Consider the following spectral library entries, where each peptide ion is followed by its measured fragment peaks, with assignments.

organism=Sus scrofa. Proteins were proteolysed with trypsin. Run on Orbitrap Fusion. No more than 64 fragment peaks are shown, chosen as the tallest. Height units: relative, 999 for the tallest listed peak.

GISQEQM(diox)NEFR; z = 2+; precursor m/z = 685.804
143.12/623 [a2]
171.11/243 [b2]
175.12/187 [y1]
181.06/84
183.15/26
198.09/33 [internal-SQ-H2O]
199.07/43
203.10/45
216.10/310 [internal-SQ]
231.10/52
240.10/27 [internal-QE-H2O]
240.14/29 [b3-H2O]
241.08/27
257.16/43
258.11/48 [internal-QE]
258.15/59 [b3]
275.17/28
322.19/307 [y2]
328.12/35
345.14/75 [internal-SQE]
368.20/25 [b4-H2O]
394.13/74
433.23/32 [y3-H2O]
451.24/109 [y3]
461.25/38
480.22/23
498.23/24
539.73/23
548.24/189 [y8-H2O²⁺]
560.22/33
565.28/187 [y4]
565.72/53
574.23/41
576.26/25
583.24/25
583.74/26
592.25/37 [y9-NH3²⁺]
592.74/29
600.76/24 [y9²⁺]
663.31/92
668.30/25
711.29/34 [y5-NH3]
728.31/388 [y5]
775.27/25
776.40/64
822.32/24
838.36/76 [y6-H2O]
839.35/201 [y6-NH3]
856.37/662 [y6]
877.45/136
942.46/68
950.38/33
967.41/140 [y7-H2O]
976.52/49
985.42/999 [y7]
1078.44/27
1079.43/29
1096.45/149 [y8-NH3]
1113.48/183 [y8]
1139.55/62
1165.47/23
1182.50/53 [y9-H2O]
1183.49/99 [y9-NH3]
1200.51/521 [y9]
Reliability: 0.90